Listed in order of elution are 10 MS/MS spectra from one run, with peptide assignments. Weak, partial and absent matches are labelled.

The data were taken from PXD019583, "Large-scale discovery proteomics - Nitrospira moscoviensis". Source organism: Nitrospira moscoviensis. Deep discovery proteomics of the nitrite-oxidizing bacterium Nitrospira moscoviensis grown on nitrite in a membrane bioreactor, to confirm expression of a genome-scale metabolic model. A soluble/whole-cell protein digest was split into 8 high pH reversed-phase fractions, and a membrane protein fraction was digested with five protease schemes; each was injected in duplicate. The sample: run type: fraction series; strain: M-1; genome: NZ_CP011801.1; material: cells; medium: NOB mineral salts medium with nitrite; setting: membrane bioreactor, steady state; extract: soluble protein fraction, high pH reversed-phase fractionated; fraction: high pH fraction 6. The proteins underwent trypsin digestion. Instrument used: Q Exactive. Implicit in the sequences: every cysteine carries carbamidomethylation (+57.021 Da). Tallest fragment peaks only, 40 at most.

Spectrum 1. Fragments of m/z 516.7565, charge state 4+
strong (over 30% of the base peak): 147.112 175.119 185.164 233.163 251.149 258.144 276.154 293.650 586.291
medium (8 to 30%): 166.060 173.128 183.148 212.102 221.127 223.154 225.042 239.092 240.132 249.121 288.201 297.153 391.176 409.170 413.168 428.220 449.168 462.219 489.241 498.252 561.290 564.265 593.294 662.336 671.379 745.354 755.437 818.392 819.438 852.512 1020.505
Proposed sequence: FILHM[Oxidation]EEKPNFTVADEK [high]
What each peak is: a2 233.16, y2-H2O 258.14, y2 276.15, y1 147.11, y4 462.22, y6 662.34, y5 561.29, y3 391.18, y9 1020.51, y14(3+) 564.27

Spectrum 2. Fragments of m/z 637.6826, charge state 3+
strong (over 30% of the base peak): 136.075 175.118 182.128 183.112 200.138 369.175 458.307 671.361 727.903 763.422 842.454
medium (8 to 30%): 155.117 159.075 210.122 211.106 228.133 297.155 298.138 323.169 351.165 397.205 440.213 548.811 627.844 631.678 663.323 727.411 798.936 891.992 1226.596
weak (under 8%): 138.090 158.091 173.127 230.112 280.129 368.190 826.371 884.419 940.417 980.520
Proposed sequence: QVSAAISSAVNRPGDLVAR [high]
What each peak is: y17(2+) 842.45, y13(2+) 671.36, a2 200.14, y14(2+) 727.90, y15(2+) 763.42, y1 175.12, y4 458.31, b4-NH3 369.18, parent-H2O(3+) 631.68, y16(2+) 798.94, y7 727.41, b3-NH3 298.14, b5-NH3 440.21, b2-H2O 210.12, y12(2+) 627.84, b2 228.13, internal SA 159.08, y18(2+) 891.99, b2-NH3 211.11, b3-H2O 297.16, y10(2+) 548.81, b4-H2O 368.19, internal SAA 230.11, y9-NH3 980.52, y1-NH3 158.09

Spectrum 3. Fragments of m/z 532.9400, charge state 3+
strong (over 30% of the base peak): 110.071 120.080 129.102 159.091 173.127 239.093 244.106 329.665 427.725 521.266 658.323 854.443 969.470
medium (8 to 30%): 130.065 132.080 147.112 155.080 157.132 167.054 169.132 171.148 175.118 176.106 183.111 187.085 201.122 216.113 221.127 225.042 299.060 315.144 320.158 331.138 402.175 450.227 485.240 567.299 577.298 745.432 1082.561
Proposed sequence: LSGWAIDPVHATSSR [high]
What each peak is: y8 854.44, imm W 159.09, imm H 110.07, y6(2+) 329.67, y8(2+) 427.73, y5 521.27, y6 658.32, internal GW 244.11, a2 173.13, y9 969.47, y9(2+) 485.24, b2 201.12, y1 175.12, internal GW-CO 216.11, y4 450.23, internal GWA 315.14, internal SGWA 402.18, internal SGW 331.14, y11(2+) 577.30, b2-H2O 183.11, y10 1082.56

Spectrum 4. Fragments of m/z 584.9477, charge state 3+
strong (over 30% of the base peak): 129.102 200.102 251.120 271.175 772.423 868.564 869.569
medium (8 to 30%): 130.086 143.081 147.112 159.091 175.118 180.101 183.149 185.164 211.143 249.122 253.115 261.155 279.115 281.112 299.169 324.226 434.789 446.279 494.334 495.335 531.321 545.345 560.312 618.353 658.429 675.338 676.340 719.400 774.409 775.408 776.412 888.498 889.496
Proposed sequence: FEWGDMSKPTTLQGR [low]
What each peak is: y7 772.42, a2 249.12, imm W 159.09, y1 175.12

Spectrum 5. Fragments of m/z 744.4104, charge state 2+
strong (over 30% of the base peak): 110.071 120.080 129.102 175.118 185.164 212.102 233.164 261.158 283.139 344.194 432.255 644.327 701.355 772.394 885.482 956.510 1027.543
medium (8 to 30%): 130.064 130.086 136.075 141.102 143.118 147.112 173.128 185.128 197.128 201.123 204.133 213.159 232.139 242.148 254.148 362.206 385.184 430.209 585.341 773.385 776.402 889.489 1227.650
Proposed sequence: FLTVAALAGPDGTVR [high]
What each peak is: y7 701.36, imm F 120.08, y4 432.26, y8 772.39, y1 175.12, y10 956.51, y11 1027.54, b3-H2O 344.19, a2 233.16, y9 885.48, y6 644.33, b2 261.16, internal TV 201.12, b3 362.21, internal TV-CO 173.13, internal AL 185.13, b6-H2O 585.34, internal VAA 242.15, y13 1227.65

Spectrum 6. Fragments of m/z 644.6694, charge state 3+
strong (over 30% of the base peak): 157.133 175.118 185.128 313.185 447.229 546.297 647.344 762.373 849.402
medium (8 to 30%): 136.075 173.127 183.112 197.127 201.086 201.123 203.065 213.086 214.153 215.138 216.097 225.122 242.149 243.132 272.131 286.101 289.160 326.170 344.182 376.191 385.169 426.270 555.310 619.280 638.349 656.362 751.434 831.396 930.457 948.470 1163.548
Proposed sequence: ALQLETLSQVSDTVASNR [high]
What each peak is: y4 447.23, y8 849.40, y6 647.34, b3 313.19, y5 546.30, a2 157.13, y7 762.37, y1 175.12, b2 185.13, y3 376.19, y9 948.47, internal LQ 242.15, internal SQ 216.10, y8-H2O 831.40, y2-NH3 272.13, internal LET-H2O 326.17, b7-H2O 751.43, b6 656.36, b4 426.27, internal LS 201.12, b6-H2O 638.35, y9-H2O 930.46, internal LS-H2O 183.11, internal LET 344.18, b5 555.31, internal TL 215.14, internal LS-CO 173.13, internal SD 203.07, y2 289.16, y11 1163.55, internal LE 243.13, internal LE-H2O 225.12, internal TL-H2O 197.13, internal LQ-CO 214.15

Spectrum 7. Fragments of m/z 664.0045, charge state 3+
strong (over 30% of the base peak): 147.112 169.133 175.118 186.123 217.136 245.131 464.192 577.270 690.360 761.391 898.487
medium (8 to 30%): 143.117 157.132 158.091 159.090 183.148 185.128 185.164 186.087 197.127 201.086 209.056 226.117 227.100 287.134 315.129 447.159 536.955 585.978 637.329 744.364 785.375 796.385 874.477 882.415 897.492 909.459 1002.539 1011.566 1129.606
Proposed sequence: MIGVSNVSAEQLALLCER [fairly high]
What each peak is: y6 761.39, y1 175.12, a2 217.14, y4 577.27, y5 690.36, y3 464.19, b2 245.13, y1-NH3 158.09, internal LA 185.13, internal LA-CO 157.13, y2-NH3 287.13, y7 874.48, y8 1002.54, y3-NH3 447.16, internal AE 201.09, y6-NH3 744.36

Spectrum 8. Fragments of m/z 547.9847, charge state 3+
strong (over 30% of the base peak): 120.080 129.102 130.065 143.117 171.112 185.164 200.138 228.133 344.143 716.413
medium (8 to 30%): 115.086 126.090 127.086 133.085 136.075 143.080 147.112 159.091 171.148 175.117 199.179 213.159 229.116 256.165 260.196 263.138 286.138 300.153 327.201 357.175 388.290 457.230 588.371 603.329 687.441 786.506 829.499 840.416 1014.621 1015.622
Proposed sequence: IVVQAGSSALLDDILK [fairly high]
What each peak is: y1-H2O 129.10, y6 716.41, a2 185.16, y2 260.20, y5 603.33, b2 213.16, y1 147.11, y7 829.50

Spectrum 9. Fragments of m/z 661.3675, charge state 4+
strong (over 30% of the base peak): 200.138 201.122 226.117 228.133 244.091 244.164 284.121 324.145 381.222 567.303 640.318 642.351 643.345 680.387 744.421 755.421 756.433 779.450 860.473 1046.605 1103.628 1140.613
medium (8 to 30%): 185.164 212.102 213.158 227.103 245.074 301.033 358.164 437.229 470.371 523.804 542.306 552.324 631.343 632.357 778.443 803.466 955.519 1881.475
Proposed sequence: VGKELDLISVQDEIGPGLVLWHPK [fairly high]
What each peak is: y2 244.16, b7 755.42, y5 680.39, y10 1103.63, y9 1046.61, y6 779.45, y4 567.30, b6 642.35, y3 381.22, internal LWH 437.23, y10(2+) 552.32, y9(2+) 523.80, internal GPG 212.10

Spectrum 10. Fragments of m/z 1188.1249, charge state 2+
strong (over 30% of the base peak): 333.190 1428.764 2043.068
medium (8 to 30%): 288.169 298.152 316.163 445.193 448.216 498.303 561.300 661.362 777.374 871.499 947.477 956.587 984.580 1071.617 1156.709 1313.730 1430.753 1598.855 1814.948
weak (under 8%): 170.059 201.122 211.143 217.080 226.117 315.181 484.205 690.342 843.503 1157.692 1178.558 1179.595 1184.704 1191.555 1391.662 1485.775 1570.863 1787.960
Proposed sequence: LLDRYPILSIEDGLSELDWK [high]
What each peak is: y2 333.19, b18 2043.07, b12 1428.76, b8 984.58, y3 448.22, b7 871.50, b4 498.30, y4 561.30, y8 947.48, b11 1313.73, b5 661.36, y2-NH3 316.16, b16 1814.95, y6 777.37, a10 1156.71, b9 1071.62, b14 1598.86, internal SIED 445.19, a8 956.59, parent-NH3(2+) 1179.60, b13 1485.78, a7 843.50, y5 690.34, internal SE 217.08, b10 1184.70, internal LS 201.12, y12 1391.66, y2-H2O 315.18, internal PI 211.14, y10 1191.56